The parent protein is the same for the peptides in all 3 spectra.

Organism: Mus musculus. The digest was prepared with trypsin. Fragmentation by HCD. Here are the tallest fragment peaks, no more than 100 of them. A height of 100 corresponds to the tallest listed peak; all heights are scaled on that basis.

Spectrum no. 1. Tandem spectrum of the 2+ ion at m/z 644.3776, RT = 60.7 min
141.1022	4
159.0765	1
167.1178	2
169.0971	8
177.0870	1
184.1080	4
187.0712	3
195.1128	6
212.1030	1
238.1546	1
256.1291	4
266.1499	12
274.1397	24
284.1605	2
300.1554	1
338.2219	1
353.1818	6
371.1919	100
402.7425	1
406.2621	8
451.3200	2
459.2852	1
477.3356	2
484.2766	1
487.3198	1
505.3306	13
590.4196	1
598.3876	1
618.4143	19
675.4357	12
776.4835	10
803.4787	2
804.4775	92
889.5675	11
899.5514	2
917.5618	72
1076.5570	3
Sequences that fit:
  (tmtpro)-TVIGELPPAS (99%)
Ions assigned: 141.10 (int PA-CO), 159.08 (y2-H2O), 167.12 (int PP-CO), 169.10 (int PA), 177.09 (y2), 187.07 (int GE), 195.11 (int PP), 256.13 (y3-H2O), 266.15 (int PPA), 274.14 (y3), 300.16 (int IGE), 353.18 (y4-H2O), 371.19 (y4), 406.26 (b1), 477.34 (a2), 484.28 (y5), 487.32 (b2-H2O), 505.33 (b2), 590.42 (a3), 618.41 (b3), 675.44 (b4), 776.48 (a5), 804.48 (b5), 889.57 (a6), 899.55 (b6-H2O), 917.56 (b6)

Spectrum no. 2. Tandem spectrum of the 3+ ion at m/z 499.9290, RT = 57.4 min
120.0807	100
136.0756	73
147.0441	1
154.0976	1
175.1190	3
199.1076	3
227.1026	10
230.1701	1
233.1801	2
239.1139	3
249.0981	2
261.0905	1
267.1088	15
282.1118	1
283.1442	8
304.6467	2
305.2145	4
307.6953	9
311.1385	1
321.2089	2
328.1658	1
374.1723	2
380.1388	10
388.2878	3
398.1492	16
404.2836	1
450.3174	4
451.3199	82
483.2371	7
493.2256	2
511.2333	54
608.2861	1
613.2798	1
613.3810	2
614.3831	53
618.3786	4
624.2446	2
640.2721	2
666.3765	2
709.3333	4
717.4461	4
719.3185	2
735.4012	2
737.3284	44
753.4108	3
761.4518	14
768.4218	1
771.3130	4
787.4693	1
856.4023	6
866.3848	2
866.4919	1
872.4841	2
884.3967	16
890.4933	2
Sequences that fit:
  HEMLPEFYK(tmtpro) (99%)
Ions assigned: 120.08 (imm F), 136.08 (imm Y), 199.11 (int PE-CO), 227.10 (int PE), 239.11 (a2), 249.10 (b2-H2O), 261.09 (int EM), 267.11 (b2), 283.14 (int FY-CO), 304.65 (b5 2+), 305.21 (tag ion), 307.70 (y2 2+), 311.14 (int FY), 374.17 (int EML), 380.14 (b3-H2O), 398.15 (b3), 451.32 (y1), 483.24 (a4), 493.23 (b4-H2O), 511.23 (b4), 608.29 (b5), 614.38 (y2), 709.33 (a6), 719.32 (b6-H2O), 737.33 (b6), 761.45 (y3), 856.40 (a7), 866.38 (b7-H2O), 872.48 (y4-H2O), 884.40 (b7), 890.49 (y4)

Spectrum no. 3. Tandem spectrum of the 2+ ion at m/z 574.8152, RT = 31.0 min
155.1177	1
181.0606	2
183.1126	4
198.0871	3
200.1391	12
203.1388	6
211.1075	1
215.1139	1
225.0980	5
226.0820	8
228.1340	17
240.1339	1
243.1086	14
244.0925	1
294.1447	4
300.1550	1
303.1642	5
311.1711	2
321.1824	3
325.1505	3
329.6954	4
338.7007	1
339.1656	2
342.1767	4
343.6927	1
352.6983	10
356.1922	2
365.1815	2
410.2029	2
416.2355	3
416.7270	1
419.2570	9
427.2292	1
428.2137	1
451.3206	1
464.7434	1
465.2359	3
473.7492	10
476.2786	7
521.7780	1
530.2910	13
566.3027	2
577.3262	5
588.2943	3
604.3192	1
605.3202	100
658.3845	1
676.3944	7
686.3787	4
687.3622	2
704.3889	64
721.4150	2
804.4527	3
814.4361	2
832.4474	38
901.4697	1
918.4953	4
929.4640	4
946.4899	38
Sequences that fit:
  (tmtpro)-NGEVQNLA (99%)
Ions assigned: 200.14 (int VQ-CO), 203.14 (y2), 215.11 (int QN-CO), 228.13 (int VQ), 243.11 (int QN), 300.16 (y3-NH3), 342.18 (int VQN), 356.19 (int QNL), 419.26 (b1), 427.23 (y4-H2O), 428.21 (y4-NH3), 476.28 (b2), 566.30 (prec-NH3 2+), 577.33 (a3), 588.29 (b3-NH3), 605.32 (b3), 676.39 (a4), 686.38 (b4-H2O), 687.36 (b4-NH3), 704.39 (b4), 804.45 (a5), 814.44 (b5-H2O), 832.45 (b5), 918.50 (a6), 929.46 (b6-NH3), 946.49 (b6)

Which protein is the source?
Cullin-associated NEDD8-dissociated protein 1 (Cand1, Q6ZQ38).

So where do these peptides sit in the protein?
NGEVQNLA (61-68), TVIGELPPAS (112-121), HEMLPEFYK (365-373).

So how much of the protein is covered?
27 of the 1230 residues, or 2%.